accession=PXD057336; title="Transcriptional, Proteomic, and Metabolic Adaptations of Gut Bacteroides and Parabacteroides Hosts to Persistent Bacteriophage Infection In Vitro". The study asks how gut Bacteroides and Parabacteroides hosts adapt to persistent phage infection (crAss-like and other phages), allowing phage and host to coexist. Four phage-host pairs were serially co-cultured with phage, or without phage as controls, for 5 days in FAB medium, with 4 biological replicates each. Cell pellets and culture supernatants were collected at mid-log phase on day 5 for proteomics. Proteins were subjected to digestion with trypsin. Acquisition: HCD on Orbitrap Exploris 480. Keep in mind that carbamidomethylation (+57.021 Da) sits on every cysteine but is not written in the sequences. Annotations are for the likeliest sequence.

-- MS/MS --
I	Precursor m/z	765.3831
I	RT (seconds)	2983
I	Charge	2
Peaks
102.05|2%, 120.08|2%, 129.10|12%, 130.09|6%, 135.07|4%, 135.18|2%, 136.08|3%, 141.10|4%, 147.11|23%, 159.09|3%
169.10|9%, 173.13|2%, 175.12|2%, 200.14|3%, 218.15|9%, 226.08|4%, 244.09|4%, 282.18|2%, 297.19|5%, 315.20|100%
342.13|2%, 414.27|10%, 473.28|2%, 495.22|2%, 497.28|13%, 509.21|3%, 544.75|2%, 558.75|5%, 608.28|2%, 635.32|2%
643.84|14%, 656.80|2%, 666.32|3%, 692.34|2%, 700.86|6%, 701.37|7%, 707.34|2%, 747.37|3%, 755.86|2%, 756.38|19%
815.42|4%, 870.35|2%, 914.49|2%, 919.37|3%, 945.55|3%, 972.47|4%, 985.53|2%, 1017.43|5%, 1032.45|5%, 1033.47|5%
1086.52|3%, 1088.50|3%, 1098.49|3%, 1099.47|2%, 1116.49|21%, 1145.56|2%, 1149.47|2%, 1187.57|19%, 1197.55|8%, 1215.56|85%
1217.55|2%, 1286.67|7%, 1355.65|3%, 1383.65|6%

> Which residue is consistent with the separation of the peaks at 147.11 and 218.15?
A gap of 71.04 fits alanine (A), residue mass 71.04.

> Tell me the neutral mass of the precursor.
The m/z less the proton mass (1.00728), all multiplied by 2, is 1528.752 Da.

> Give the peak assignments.
147.11 (y1+) | 218.15 (y2+) | 315.20 (y3+) | 414.27 (y4+) | 945.55 (y8+) | 473.28 (y8++) | 1286.67 (y11+) | 643.84 (y11++) | 700.86 (y12++) | 244.09 (b2+) | 870.35 (b7+) | 1017.43 (b8+) | 509.21 (b8++) | 1116.49 (b9+) | 558.75 (b9++) | 1215.56 (b10+) | 608.28 (b10++) | 656.80 (b11++) | 1383.65 (b12+) | 129.10 (y1-H2O+) | 130.09 (y1-NH3+) | 200.14 (y2-H2O+) | 297.19 (y3-H2O+) | 635.32 (y11-NH3++) | 226.08 (b2-H2O+) | 1098.49 (b9-H2O+) | 1099.47 (b9-NH3+) | 1197.55 (b10-H2O+) | 102.05 (a1+) | 1088.50 (a9+) | 1187.57 (a10+) | 1355.65 (a12+) | 756.38 (p-H2O++) | 141.10 (internal-PA-CO) | 169.10 (internal-PA) | 342.13 (internal-PED) | 120.08 (immonium F)

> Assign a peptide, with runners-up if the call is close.
ENPEDREFVVPAK
Estimated probability: 99%

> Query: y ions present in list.
y1, y2, y3, y4, y8, y11 and y12.

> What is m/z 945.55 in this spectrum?
The m/z 945.55 peak is y8+, meaning the last 8 residues (REFVVPAK), charge 1+.

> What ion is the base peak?
The peak at m/z 315.20 belongs to y3+, i.e. the last 3 residues (PAK), charge 1+.

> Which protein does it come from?
Dipeptidyl-peptidase (BT_0237, Q8AB73, Bacteroides thetaiotaomicron), residues 583 to 595; it is shared, with other genes numbering 18.